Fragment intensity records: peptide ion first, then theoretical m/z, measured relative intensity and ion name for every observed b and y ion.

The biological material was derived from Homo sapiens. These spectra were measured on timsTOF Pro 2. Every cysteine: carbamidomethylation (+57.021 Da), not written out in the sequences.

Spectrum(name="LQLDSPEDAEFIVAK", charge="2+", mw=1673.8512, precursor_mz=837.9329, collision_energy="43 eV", mz=[355.234, 430.302, 470.261, 557.293, 654.346, 777.451, 892.477, 898.415, 1021.520, 1118.573, 1205.605, 1320.632, 1433.716, 1457.716], RelativeIntensity=[847, 752, 361, 590, 875, 742, 542, 723, 980, 999, 190, 457, 342, 257], assignment=["b3", "y4", "b4", "b5", "b6", "y7", "y8", "b8", "y9", "y10", "y11", "y12", "y13", "b13"])

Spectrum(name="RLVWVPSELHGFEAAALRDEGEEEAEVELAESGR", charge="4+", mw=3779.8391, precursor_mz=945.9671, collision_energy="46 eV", mz=[519.252, 609.343, 632.336, 654.409, 711.388, 761.379, 775.909, 811.428, 860.447, 967.536, 989.490, 1017.058, 1080.620, 1282.591, 1296.646, 1447.655, 1461.207], RelativeIntensity=[989, 752, 119, 336, 495, 277, 999, 841, 435, 554, 465, 524, 247, 376, 564, 228, 920], assignment=["y5", "b10(2+)", "y6", "b5", "b12(2+)", "y7", "b13(2+)", "b14(2+)", "y8", "b8", "y9", "b18(2+)", "b9", "y24(2+)", "b23(2+)", "y13", "b26(2+)"])

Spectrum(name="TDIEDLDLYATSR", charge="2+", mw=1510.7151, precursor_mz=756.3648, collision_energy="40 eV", mz=[330.166, 434.236, 574.235, 597.299, 687.320, 710.383, 825.410, 938.494, 1182.564], RelativeIntensity=[505, 440, 559, 387, 999, 107, 516, 462, 516], assignment=["b3", "y4", "b5", "y5", "b6", "y6", "y7", "y8", "y10"])

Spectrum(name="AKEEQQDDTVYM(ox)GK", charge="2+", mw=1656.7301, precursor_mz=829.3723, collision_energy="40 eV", mz=[351.170, 458.225, 514.233, 586.283, 613.301, 714.342, 714.349, 829.369, 829.376, 944.396, 944.403, 1072.462, 1144.512, 1200.520, 1307.575, 1329.563, 1458.605], RelativeIntensity=[236, 110, 170, 158, 78, 344, 92, 999, 328, 158, 55, 108, 53, 92, 99, 99, 46], assignment=["y3", "b4", "y4", "b5", "y5", "b6", "y6", "b7", "y7", "b8", "y8", "y9", "b10", "y10", "b11", "y11", "y12"])

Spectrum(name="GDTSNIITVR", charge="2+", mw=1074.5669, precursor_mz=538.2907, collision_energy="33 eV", mz=[274.103, 375.235, 475.178, 488.319, 588.262, 601.403, 715.446, 802.394, 802.478, 903.526], RelativeIntensity=[542, 628, 407, 720, 392, 528, 578, 185, 999, 521], assignment=["b3", "y3", "b5", "y4", "b6", "y5", "y6", "b8", "y7", "y8"])

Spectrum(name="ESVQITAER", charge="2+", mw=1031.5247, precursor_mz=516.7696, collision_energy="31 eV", mz=[304.162, 316.150, 375.199, 444.209, 476.246, 589.330, 658.341, 717.389, 816.457, 903.489], RelativeIntensity=[496, 426, 550, 697, 999, 496, 426, 449, 333, 256], assignment=["y2", "b3", "y3", "b4", "y4", "y5", "b6", "y6", "y7", "y8"])

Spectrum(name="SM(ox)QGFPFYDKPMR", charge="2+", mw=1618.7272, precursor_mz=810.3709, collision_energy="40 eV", mz=[403.212, 420.155, 531.307, 567.223, 646.334, 809.397, 811.344, 956.466, 1053.519, 1089.435, 1200.587, 1257.609, 1385.667], RelativeIntensity=[467, 958, 737, 819, 999, 410, 524, 360, 909, 377, 279, 237, 279], assignment=["y3", "b4", "y4", "b5", "y5", "y6", "b7", "y7", "y8", "b9", "y9", "y10", "y11"])

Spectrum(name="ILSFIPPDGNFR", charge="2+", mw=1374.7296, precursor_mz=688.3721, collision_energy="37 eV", mz=[461.276, 608.279, 705.331, 802.384, 915.468, 1062.537, 1149.569, 1262.653], RelativeIntensity=[475, 252, 485, 999, 485, 340, 504, 437], assignment=["b4", "y5", "y6", "y7", "y8", "y9", "y10", "y11"])

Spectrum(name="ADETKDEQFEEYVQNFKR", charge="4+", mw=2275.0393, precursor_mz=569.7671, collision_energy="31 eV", mz=[303.214, 396.230, 477.761, 542.283, 564.325, 606.804, 680.338, 692.384, 789.326, 791.452, 866.402, 917.385, 930.450, 954.516, 1083.558, 1212.601, 1359.669], RelativeIntensity=[491, 754, 754, 652, 711, 999, 542, 626, 296, 931, 533, 677, 830, 381, 406, 525, 483], assignment=["y2", "y6(2+)", "y7(2+)", "y8(2+)", "y4", "y9(2+)", "y10(2+)", "y5", "b7", "y6", "y13(2+)", "b8", "y14(2+)", "y7", "y8", "y9", "y10"])

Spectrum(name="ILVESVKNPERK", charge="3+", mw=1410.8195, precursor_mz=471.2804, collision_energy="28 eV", mz=[227.175, 529.309, 543.799, 593.333, 643.352, 649.875, 771.447, 870.516, 957.548], RelativeIntensity=[999, 537, 591, 999, 612, 505, 698, 569, 763], assignment=["b2", "y4", "y9(2+)", "y10(2+)", "y5", "y11(2+)", "y6", "y7", "y8"])